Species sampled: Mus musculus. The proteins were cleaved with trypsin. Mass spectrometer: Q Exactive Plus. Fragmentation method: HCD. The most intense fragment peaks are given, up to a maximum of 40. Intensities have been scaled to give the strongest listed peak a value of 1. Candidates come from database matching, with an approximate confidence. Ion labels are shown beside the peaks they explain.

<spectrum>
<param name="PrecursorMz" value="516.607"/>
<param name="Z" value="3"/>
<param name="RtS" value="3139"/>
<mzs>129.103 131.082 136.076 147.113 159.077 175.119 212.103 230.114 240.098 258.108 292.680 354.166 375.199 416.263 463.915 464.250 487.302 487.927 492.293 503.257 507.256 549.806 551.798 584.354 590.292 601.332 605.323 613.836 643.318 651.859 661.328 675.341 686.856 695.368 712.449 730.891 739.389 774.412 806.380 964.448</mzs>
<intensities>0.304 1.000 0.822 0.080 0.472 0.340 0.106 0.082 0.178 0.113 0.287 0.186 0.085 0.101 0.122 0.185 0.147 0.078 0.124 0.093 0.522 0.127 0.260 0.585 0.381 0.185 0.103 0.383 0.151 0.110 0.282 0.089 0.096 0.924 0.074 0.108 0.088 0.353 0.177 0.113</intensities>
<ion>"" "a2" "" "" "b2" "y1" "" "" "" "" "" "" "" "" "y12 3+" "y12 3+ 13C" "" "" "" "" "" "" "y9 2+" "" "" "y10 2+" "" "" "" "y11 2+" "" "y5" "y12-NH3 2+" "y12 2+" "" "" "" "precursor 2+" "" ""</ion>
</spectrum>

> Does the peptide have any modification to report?
Negative.

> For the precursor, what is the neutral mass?
Neutral mass: 1546.799 Da; formula: (m/z − 1.00728) × 3.

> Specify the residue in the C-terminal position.
Arginine, symbol R.

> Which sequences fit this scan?
ASSTVAEKVEDQKR
Assignment confidence: 99%
Likely interfering peptide: SAYQDRDKPAQIR, 3+, precursor 516.60. Ions: y3 at 416.263, y4 at 487.302, y5 at 584.354, y6 at 712.449, b8 at 964.448